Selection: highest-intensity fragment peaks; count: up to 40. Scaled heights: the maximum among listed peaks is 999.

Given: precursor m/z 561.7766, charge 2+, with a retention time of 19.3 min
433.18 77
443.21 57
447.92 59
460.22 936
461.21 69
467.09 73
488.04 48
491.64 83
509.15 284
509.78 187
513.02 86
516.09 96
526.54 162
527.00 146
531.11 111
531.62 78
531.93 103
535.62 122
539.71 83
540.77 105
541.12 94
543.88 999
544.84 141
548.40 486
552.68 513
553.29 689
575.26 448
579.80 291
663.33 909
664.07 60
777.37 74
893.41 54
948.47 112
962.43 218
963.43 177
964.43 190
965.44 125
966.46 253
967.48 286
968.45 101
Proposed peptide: (tmtpro)-QDDNGNR (confident, 99%)
Monoisotopic mass: 1121.5386 Da
Precursor error: +0.0 ppm
Matched intensity: 40%
Backbone bonds with an ion: 5 of 6
Matched peaks: y(4) 460.22, b(3) 663.33, p-18^2 552.68, b(2) 548.40, y(5) 575.26, b(6) 948.47, b(1) 433.18, b(4) 777.37, y(4) M+1 461.21, y(4)-17 443.21

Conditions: The sample was obtained from Streptomyces formicae. Recorded for this sample: material: whole-cell biomass; medium: SFM agar; time: 5 days growth. The peptides come from proteins digested with trypsin. MS/MS on Orbitrap Eclipse, fragmentation by CID. The fragment scans are low resolution (about ±0.5 m/z).